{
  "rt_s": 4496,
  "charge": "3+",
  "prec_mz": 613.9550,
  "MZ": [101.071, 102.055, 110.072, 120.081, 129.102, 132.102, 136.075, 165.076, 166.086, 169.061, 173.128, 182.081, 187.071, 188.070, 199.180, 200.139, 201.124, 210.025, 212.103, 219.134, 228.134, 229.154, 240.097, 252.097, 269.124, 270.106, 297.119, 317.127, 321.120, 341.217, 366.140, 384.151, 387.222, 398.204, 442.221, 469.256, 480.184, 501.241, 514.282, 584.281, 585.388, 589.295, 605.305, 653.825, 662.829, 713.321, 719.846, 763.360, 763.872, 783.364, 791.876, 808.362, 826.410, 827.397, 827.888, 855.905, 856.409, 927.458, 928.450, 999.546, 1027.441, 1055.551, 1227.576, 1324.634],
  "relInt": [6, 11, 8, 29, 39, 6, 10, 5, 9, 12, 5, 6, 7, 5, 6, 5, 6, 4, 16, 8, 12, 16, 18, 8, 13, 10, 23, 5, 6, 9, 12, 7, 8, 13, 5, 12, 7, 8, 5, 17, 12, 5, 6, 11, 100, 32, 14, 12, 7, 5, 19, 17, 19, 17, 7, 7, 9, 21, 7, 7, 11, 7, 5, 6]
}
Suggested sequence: EGAGSNPGDKTLEDRFF - confident
Molecular formula: C79H118N22O29
Theoretical neutral mass: 1838.8435 Da
Precursor mass error: -0.2 ppm
Observed mass: 1838.843 Da
Residues the ladder does not order: G8-D9, R15-F16
Assignments: 662.829 (y11^2), 713.321 (y5), 120.081 (Imm-F), 297.119 (b4-18), 927.458 (y7), 791.876 (y14^2), 826.410 (y6), 240.097 (b3-18), 827.397 (y15^2), 584.281 (y4), 212.103 (internal NP), 719.846 (y12^2), 398.204 (internal PGDK), 269.124 (internal NPG), 169.061 (b2-18), 763.360 (y13^2), 469.256 (y3), 102.055 (a1), 653.825 (y11-18^2), 270.106 (internal PGD), 166.086 (y1), 856.409 (y16^2 13C), 1055.551 (y8), 187.071 (b2), 384.151 (b5-18), 855.905 (y16^2), 605.305 (y10-18^2), 1324.634 (y11), 1227.576 (y10), 783.364 (y14-17^2)

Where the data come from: Species of origin: Homo sapiens. The proteins were cleaved with chymotrypsin. Acquired on Q Exactive Plus with HCD.